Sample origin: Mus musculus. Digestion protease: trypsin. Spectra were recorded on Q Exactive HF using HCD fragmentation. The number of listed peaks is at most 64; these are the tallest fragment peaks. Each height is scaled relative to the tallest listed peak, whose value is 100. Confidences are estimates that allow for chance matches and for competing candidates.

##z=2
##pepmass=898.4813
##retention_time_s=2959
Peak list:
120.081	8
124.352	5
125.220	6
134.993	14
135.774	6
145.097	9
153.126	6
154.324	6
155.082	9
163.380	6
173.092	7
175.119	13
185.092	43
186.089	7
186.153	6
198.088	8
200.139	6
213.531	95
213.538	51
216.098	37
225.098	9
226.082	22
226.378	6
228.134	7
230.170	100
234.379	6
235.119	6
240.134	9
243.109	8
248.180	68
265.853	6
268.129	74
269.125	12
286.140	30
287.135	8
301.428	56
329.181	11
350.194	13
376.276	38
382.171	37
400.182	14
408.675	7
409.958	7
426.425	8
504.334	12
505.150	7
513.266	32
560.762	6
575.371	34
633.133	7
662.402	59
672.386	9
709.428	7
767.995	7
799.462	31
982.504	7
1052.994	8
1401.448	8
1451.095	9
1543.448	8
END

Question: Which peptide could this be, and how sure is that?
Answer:
  (+42.01)-AATNLENQLHSAQK(+229.16): 99%

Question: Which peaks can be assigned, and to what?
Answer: 185.09 (b2) | 230.17 (cleaved tag) | 268.13 (b3-H2O) | 269.13 (internal-ATN-H2O) | 286.14 (b3) | 287.14 (internal-ATN) | 329.18 (internal-TNL) | 376.28 (y1) | 382.17 (b4-H2O) | 400.18 (b4) | 504.33 (y2) | 513.27 (b5) | 575.37 (y3) | 662.40 (y4) | 799.46 (y5)

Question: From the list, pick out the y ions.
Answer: y1, y2, y3, y4 and y5.

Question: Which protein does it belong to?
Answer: Coiled-coil domain-containing protein 92 (Ccdc92, Q8VDN4), residues 2 to 15.